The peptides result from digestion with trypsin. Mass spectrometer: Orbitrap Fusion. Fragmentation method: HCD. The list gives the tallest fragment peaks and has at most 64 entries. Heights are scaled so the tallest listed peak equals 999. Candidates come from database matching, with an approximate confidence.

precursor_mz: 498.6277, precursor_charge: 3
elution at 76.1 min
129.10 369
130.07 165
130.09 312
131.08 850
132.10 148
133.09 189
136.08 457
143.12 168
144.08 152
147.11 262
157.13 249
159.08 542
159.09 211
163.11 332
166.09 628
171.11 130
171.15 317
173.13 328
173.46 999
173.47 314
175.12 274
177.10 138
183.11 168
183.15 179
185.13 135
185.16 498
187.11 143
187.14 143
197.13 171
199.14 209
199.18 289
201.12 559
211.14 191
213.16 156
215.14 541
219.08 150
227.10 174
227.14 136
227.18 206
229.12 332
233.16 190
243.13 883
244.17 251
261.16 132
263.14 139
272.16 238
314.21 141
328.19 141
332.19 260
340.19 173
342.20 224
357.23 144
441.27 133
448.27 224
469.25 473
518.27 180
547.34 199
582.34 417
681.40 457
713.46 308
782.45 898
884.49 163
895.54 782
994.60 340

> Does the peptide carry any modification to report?
No modification to report.

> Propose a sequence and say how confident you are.
SALEVVLTVLHAGGK
Probability: 0.99
Lower-ranked matches: none in contention

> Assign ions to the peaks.
129.10 y1-18, 130.09 y1-17, 131.08 y3^2, 147.11 y1, 159.08 b2, 187.11 y2-17, 244.17 a3, 261.16 y3, 272.16 b3, 314.21 internal VLT, 328.19 internal EVV, 332.19 y4, 342.20 internal LEV, 441.27 internal LEVV, 448.27 y9^2, 469.25 y5, 547.34 y11^2, 582.34 y6, 681.40 y7, 782.45 y8, 895.54 y9, 994.60 y10